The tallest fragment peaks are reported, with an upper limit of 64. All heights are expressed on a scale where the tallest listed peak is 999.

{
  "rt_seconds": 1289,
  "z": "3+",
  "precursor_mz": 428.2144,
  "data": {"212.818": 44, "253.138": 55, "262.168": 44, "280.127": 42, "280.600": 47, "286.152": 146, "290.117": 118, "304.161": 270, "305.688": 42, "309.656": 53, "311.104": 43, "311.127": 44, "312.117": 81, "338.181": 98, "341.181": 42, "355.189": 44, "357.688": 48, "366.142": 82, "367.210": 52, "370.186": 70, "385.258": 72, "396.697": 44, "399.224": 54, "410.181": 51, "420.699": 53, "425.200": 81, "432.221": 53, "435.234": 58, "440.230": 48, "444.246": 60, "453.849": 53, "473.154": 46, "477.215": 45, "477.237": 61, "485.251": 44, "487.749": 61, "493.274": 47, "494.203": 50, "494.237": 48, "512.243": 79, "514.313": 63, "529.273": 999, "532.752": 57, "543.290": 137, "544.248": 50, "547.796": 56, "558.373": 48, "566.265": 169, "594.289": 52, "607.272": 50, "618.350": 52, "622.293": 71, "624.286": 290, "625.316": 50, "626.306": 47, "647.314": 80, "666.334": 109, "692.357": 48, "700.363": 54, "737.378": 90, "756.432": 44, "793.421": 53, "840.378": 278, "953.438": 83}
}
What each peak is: 304.161: y(2) +ER, 432.221: y(3) +Q, 529.273: y(4) +P, 666.334: y(5) +H, 840.378: y(6) +C(pam), 420.699: y(6)(2+), 477.237: y(7)(2+) +I, 286.152: y(2)-H2O, 512.243: y(4)-NH3, 532.752: y(8)-H2O(2+), 425.200: int(IC(pam)H)
Likeliest peptide: SLEIC(pam)HPQER
Match probability: 0.99
PTMs: propionamide on C5
Monoisotopic mass: 1281.6136 Da
Bond coverage: 6 of 9
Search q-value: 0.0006
Protein match: Acyl-coenzyme A thioesterase 9, mitochondrial (ACOT9, Q9Y305)
Residues: 295-304
Neutral mass: 1281.621 Da

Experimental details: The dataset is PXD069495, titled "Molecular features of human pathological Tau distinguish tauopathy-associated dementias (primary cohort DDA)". The sample originates from Homo sapiens. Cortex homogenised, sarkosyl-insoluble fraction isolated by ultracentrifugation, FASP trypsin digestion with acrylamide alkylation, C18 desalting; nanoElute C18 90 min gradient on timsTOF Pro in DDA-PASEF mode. Sample conditions: material: cerebral cortex; clinical group: Alzheimer disease; extract: sarkosyl-insoluble fraction. The peptides result from digestion with trypsin. Tandem mass spectra were obtained on timsTOF Pro.